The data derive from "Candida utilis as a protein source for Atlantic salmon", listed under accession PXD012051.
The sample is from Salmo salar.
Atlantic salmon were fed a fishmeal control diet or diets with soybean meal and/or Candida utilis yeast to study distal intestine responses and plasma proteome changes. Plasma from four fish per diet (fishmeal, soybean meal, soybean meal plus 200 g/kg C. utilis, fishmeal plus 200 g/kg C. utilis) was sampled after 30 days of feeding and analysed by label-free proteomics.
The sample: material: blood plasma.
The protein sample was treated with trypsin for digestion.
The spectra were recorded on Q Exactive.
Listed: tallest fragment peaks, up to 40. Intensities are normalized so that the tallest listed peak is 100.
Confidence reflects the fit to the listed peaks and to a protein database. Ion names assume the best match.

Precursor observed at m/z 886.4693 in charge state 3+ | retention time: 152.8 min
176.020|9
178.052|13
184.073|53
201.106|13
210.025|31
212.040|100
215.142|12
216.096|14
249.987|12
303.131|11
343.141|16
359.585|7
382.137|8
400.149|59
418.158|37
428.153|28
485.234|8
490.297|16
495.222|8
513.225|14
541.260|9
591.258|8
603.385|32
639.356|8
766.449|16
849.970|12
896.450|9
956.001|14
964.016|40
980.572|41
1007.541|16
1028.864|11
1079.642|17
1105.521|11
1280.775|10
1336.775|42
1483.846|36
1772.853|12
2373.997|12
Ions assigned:
ion	m/z
int NT	216.096
int SNT	303.131
int PMN	343.141
b4-H2O	400.149
b4	418.158
y5	490.297
b5-H2O	513.225
int PMNTF	591.258
y6	603.385
y7	766.449
y16(2+)	849.970
y18(2+)	964.016
y9	980.572
y19(2+)	1007.541
y10	1079.642
y13	1336.775
y14	1483.846
Best hit: DSNTLLSPMNTFGSLVTLYLGASKK
Chance of being right: 90%
Calculated mass: 2656.3782 Da; Error: +3.0 ppm; From protein: Angiotensinogen (ANGT, B5X4A7); Neutral mass: 2656.386 Da